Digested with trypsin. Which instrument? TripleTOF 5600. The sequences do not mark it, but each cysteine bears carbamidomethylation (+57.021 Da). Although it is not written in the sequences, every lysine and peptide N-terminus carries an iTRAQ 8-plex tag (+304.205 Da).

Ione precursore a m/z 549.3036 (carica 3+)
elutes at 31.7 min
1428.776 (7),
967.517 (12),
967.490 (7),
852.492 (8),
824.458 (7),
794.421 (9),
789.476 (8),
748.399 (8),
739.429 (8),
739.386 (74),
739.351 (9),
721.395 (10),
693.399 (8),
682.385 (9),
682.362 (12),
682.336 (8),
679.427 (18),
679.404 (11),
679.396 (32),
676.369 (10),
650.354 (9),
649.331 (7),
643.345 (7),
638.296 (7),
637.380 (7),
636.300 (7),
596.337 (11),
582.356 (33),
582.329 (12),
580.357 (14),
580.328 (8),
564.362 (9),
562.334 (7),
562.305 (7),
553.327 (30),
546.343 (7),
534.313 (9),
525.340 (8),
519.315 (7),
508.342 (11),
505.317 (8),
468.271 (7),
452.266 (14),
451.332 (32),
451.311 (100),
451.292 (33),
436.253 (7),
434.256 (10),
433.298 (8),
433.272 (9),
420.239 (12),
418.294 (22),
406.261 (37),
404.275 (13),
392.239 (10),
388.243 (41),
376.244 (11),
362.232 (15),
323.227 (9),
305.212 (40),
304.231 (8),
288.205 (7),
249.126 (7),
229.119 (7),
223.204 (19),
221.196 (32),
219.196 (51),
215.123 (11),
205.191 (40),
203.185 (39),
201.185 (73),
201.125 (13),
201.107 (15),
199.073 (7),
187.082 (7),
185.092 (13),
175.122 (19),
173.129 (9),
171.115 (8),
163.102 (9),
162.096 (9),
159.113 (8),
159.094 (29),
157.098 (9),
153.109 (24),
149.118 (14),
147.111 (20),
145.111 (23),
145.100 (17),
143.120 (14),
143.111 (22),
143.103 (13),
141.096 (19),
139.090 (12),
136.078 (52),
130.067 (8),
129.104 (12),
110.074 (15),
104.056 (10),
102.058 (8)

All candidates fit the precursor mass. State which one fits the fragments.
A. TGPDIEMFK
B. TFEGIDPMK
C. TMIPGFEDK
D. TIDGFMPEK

Answer: B
Matched b and y fragment ions: 2 for A, 9 for B, 2 for C and 3 for D.

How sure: 0.99
Fragment annotation: intact tag at 305.21, b1 at 406.26, y1 at 451.31, a2 at 525.34, b2 at 553.33, y2 at 582.36, y3 at 679.40, b3 at 682.36, b4-H2O at 721.40, b4 at 739.39, y4 at 794.42, b5 at 852.49, b6 at 967.52